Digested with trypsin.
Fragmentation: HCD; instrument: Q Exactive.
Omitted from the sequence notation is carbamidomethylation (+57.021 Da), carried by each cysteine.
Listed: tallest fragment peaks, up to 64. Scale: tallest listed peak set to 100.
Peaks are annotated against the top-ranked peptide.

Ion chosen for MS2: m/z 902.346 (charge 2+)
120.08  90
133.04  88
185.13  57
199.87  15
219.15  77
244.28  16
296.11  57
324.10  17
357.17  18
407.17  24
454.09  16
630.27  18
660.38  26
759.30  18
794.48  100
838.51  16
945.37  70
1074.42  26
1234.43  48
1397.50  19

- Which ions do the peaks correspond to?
  185.13 is y1 | 357.17 is y3 | 630.27 is y6 | 759.30 is y7 | 945.37 is y9 | 1074.42 is y10 | 1234.43 is y11 | 1397.50 is y12 | 407.17 is b3 | 219.15 is a2 | 324.10 is int. CY | 120.08 is imm(F) | 133.04 is imm(C(cam))

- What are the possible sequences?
  FVCYCEGEESGEGDR[Label:13C(6)15N(4)] (prob. 99%)

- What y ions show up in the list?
  y1, y3, y6, y7, y9, y10, y11 and y12.